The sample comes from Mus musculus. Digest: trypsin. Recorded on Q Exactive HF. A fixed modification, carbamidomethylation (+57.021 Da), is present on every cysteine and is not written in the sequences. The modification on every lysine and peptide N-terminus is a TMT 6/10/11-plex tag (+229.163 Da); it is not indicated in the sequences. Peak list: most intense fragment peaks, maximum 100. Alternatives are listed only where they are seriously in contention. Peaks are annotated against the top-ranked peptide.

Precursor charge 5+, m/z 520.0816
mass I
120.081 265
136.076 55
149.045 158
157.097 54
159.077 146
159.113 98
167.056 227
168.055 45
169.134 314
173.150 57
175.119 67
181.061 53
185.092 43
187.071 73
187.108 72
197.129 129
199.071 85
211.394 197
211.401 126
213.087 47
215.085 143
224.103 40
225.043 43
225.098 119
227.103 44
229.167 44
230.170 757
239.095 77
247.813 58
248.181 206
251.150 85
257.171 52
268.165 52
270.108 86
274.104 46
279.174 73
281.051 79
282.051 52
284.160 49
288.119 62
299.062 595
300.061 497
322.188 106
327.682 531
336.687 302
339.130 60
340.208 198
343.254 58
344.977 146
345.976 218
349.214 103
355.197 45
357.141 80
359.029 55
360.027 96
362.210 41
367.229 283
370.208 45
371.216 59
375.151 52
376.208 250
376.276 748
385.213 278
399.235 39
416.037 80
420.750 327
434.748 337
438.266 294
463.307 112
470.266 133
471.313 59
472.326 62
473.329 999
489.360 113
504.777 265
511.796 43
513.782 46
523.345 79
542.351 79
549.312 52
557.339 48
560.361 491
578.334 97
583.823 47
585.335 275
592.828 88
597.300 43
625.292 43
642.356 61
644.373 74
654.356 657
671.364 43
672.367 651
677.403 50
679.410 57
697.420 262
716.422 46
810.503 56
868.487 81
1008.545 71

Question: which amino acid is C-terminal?
K, lysine.

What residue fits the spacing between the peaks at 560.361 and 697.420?
The distance between the peaks is 137.059, which fits the residue mass of histidine (H), 137.059.

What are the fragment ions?
376.276 = y1+; 473.329 = y2+; 560.361 = y3+; 697.420 = y4+; 349.214 = y4++; 810.503 = y5+; 549.312 = y8++; 592.828 = y9++; 367.229 = b1+; 438.266 = b2+; 585.335 = b3+; 672.367 = b4+; 336.687 = b4++; 385.213 = b5++; 868.487 = b6+; 434.748 = b6++; 470.266 = b7++; 513.782 = b8++; 542.351 = y3-H2O+; 679.410 = y4-H2O+; 340.208 = y4-H2O++; 511.796 = y7-H2O++; 583.823 = y9-H2O++; 654.356 = b4-H2O+; 327.682 = b4-H2O++; 376.208 = b5-H2O++; 1008.545 = b8-H2O+; 504.777 = b8-H2O++; 557.339 = a3+; 644.373 = a4+; 157.097 = internal SP-CO; 159.077 = internal AS; 159.113 = internal SV-CO; 169.134 = internal PV-CO; 185.092 = internal SP; 187.071 = internal GE; 187.108 = internal SV; 197.129 = internal PV; 225.098 = internal HS; 251.150 = internal LH; 268.165 = internal PVA; 270.108 = internal ESA-H2O; 274.104 = internal SGE; 284.160 = internal SPV; 288.119 = internal ESA; 355.197 = internal SPVA; 375.151 = internal ESAS; 120.081 = immonium F; 230.170 = cleaved tag

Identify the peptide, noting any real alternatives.
  HAFSPVASVESASGETLHSPK: near certain